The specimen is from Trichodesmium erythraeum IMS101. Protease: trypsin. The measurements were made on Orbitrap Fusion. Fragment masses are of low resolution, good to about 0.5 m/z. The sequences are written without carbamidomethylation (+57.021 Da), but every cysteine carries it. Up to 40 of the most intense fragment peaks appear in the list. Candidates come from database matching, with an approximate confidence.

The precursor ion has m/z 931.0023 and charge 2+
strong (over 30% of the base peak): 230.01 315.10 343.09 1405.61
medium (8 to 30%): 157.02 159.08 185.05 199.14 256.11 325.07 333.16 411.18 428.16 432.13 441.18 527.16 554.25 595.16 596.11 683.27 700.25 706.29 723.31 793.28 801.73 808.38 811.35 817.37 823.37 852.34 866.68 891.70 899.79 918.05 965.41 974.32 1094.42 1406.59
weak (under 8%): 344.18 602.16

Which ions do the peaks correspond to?
333.16 is y3; 432.13 is y4; 595.16 is y5; 723.31 is y6; 852.34 is y7; 965.41 is y8; 1094.42 is y9; 1405.61 is y12; 159.08 is b2; 230.01 is b3; 343.09 is b4; 706.29 is y6-NH3; 325.07 is b4-H2O; 428.16 is a5; 315.10 is a4 or y3-H2O; 1406.59 is y12 isotope

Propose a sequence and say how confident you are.
SAAIIPTIELEQYVGEK
ID confidence: 0.99
Alternative assignments: none

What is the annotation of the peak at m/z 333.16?
The peak at m/z 333.16 is the ion y3, which here means the last 3 residues (GEK), charge 1+.

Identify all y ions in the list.
y3, y4, y5, y6, y7, y8, y9 and y12.

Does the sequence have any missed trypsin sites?
Count: 0.